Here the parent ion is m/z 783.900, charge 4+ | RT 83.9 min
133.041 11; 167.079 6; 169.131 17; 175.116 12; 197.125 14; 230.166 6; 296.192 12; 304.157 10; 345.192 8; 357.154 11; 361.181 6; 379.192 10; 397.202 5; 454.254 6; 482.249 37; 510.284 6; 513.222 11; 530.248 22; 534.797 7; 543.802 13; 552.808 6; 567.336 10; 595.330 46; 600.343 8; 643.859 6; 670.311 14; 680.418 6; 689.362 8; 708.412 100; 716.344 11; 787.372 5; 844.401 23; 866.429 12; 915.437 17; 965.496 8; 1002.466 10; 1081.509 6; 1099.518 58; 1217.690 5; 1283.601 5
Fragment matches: y1 175.116, y2 304.157, y4 530.248, y6 716.344, y8 844.401, y9 915.437, y10 1002.466, y11 1099.518, b1 345.192, b2 482.249, b3 595.330, b4 708.412, b8++ 552.808, b9 1217.690, b10++ 689.362, y4-NH3 513.222, y11-H2O 1081.509, y13-CH4SO 1283.601, b8-H2O++ 543.802, b9-H2O++ 600.343, a2 454.254, a3 567.336, a4 680.418, int PV-CO 169.131, int PV 197.125, int PVV 296.192, int C(+57.02)PV 357.154, int PPTT 397.202, int PPTTI 510.284, int PPTTIC(+57.02) 670.311, Imm-C(cam) 133.041, whole tag 230.166
Ranked matches:
1. (+229.16)-DHILPPTTIC(+57.02)PVVLTM(+15.99)PSAGASVPEER - near certain, 99%
Modifications: a TMT 6/10/11-plex tag on the N-terminus, carbamidomethylation on C10 and oxidation on M16; Elemental formula: C134[13C]4H227N34[15N]O43S2; Protein match: Diacylglycerol kinase beta (Dgkb, Q6NS52); Location: 364-390; Protein's organism: Mus musculus; Neutral mass: 3131.571 Da

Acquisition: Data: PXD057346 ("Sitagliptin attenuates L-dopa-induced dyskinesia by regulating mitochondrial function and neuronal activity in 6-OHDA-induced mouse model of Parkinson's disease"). Derived from Mus musculus. Experimental condition: run type: fraction series; material: striatum; mixed conditions: vehicle + L-dopa and sitagliptin + L-dopa; fraction: fraction 03. Protease for the digest: trypsin. Instrument: Orbitrap Exploris 240, HCD.